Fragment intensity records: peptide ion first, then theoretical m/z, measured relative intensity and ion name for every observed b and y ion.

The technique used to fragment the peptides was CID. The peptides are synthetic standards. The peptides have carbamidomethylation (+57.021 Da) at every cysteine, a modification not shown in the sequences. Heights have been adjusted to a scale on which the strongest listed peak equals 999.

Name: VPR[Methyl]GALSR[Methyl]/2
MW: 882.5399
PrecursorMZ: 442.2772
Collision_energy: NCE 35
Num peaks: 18
189.135 410 y1
197.128 40 b2
212.637 10 b4^2
259.158 20 y5^2
276.167 70 y2
304.698 100 b6^2
344.217 160 y6^2
348.214 30 b7^2
367.245 110 b3
389.251 70 y3
392.743 180 y7^2
424.267 230 b4
460.288 80 y4
495.304 50 b5
517.309 999 y5
608.388 310 b6
687.426 10 y6
695.420 470 b7

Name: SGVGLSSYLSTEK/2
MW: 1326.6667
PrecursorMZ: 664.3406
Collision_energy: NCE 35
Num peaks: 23
244.129 50 b3
276.155 50 y2
301.151 50 b4
377.203 100 y3
414.235 260 b5
457.727 10 y8^2
464.235 320 y4
501.267 70 b6
542.780 20 y10^2
577.319 150 y5
588.299 60 b7
592.314 160 y11^2
620.825 20 y12^2
740.383 160 y6
751.362 90 b8
827.415 330 y7
864.446 150 b9
914.447 999 y8
951.478 60 b10
1027.531 110 y9
1052.526 20 b11
1084.552 470 y10
1181.568 30 b12

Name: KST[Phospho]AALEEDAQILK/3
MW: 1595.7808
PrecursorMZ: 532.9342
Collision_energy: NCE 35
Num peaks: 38
187.144 20 y3^2
199.078 80 b3^2
216.134 50 b2
234.596 40 b4^2
251.173 40 y4^2
260.197 340 y2
270.115 50 b5^2
286.692 60 y5^2
326.657 150 b6^2
344.205 160 y6^2
373.281 310 y3
391.178 539 b7^2
397.148 60 b3
408.727 470 y7^2
455.700 539 b8^2
468.185 380 b4
473.248 280 y8^2
501.340 509 y4
513.213 679 b9^2
539.223 470 b5
548.732 130 b10^2
565.309 130 y10^2
572.377 549 y5
600.827 40 y11^2
612.761 360 b11^2
652.307 759 b6
669.303 689 b12^2
687.404 889 y6
691.334 250 y12^2
725.845 999 b13^2
734.850 80 y13^2
781.349 819 b7
816.446 579 y7
910.392 80 b8
945.489 70 y8
1025.419 20 b9
1096.456 20 b10
1224.514 30 b11

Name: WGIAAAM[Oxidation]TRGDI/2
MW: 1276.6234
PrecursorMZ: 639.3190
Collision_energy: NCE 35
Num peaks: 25
244.108 200 b2
357.192 190 b3
425.708 10 y8^2
428.229 110 b4
460.251 80 y4
461.227 70 y9^2
487.747 50 b9^2
499.266 120 b5
516.258 40 b10^2
517.769 170 y10^2
546.279 10 y11^2
561.299 250 y5
570.303 60 b6
573.772 999 b11^2
708.334 170 y6
717.339 70 b7
779.372 480 y7
818.387 20 b8
850.409 490 y8
921.446 579 y9
974.488 40 b9
1031.509 20 b10
1034.530 60 y10
1091.551 50 y11
1146.536 50 b11

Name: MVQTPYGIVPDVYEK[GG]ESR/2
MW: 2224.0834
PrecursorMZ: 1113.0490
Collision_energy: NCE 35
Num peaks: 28
359.175 10 b3
460.222 40 b4
618.796 10 y9^2
633.331 40 y4
762.374 50 y5
777.360 10 b7
883.441 210 y14^2
890.444 110 b8
925.437 110 y6
933.965 130 y15^2
989.512 300 b9
997.995 20 y16^2
1024.506 80 y7
1025.993 20 b17^2
1047.529 10 y17^2
1086.565 10 b10
1139.533 20 y8
1201.592 20 b11
1236.585 999 y9
1300.661 30 b12
1335.654 440 y10
1448.738 60 y11
1463.724 10 b13
1505.759 110 y12
1668.823 30 y13
1765.875 250 y14
1866.923 30 y15
1963.947 10 b16

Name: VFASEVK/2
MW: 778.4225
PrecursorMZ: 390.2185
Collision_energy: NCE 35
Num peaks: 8
246.181 80 y2
247.144 400 b2
318.181 40 b3
340.684 10 y6^2
462.256 70 y4
533.293 999 y5
534.256 330 b5
680.361 110 y6

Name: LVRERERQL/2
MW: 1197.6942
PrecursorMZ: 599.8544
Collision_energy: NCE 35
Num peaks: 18
213.160 40 b2
260.160 30 y2
327.706 30 b5^2
351.206 10 y5^2
369.261 400 b3
392.227 30 b6^2
415.728 20 y6^2
416.262 390 y3
470.278 719 b7^2
493.778 40 y7^2
498.303 210 b4
534.307 729 b8^2
543.312 999 y8^2
545.304 100 y4
654.405 579 b5
701.405 180 y5
783.447 80 b6
830.448 70 y6

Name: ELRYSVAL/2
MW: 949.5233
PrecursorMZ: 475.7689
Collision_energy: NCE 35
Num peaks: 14
203.139 679 y2
243.134 30 b2
302.207 40 y3
374.703 40 b6^2
389.239 30 y4
399.235 100 b3
410.222 999 b7^2
411.248 20 y7^2
552.303 70 y5
562.298 20 b4
649.330 60 b5
708.404 80 y6
748.399 779 b6
819.436 869 b7

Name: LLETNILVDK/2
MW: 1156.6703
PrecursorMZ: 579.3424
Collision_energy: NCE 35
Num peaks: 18
227.175 220 b2
262.140 90 y2
356.218 60 b3
361.208 100 y3
457.266 50 b4
466.258 50 y8^2
474.292 110 y4
522.800 40 y9^2
571.309 170 b5
587.376 40 y5
684.393 50 b6
701.419 80 y6
797.477 60 b7
802.467 240 y7
896.545 90 b8
931.509 999 y8
1011.572 30 b9
1044.594 40 y9

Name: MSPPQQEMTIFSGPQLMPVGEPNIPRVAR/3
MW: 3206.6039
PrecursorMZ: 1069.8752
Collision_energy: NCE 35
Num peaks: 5
652.875 666 y12^2
959.520 333 y18^2
1033.054 999 y19^2
1205.640 333 y22^2
1446.747 666 y26^2

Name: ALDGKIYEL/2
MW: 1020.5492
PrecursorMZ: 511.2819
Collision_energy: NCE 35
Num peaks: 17
185.128 250 b2
243.140 110 b5^2
261.145 60 y2
300.155 70 b3
357.177 20 b4
419.221 20 y7^2
424.208 80 y3
445.735 190 b8^2
475.763 70 y8^2
485.272 60 b5
537.292 30 y4
598.356 100 b6
665.387 20 y5
722.408 130 y6
761.419 220 b7
837.435 999 y7
890.462 500 b8

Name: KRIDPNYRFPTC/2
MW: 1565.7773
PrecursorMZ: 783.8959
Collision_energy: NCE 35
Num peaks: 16
285.203 30 b2
377.149 20 y3
479.216 10 y7^2
513.314 629 b4
522.291 30 b8^2
524.217 20 y4
595.825 20 b9^2
680.318 20 y5
694.875 30 b11^2
719.848 30 y11^2
724.410 20 b6
843.382 20 y6
1043.574 110 b8
1054.477 999 y8
1169.504 10 y9
1282.589 20 y10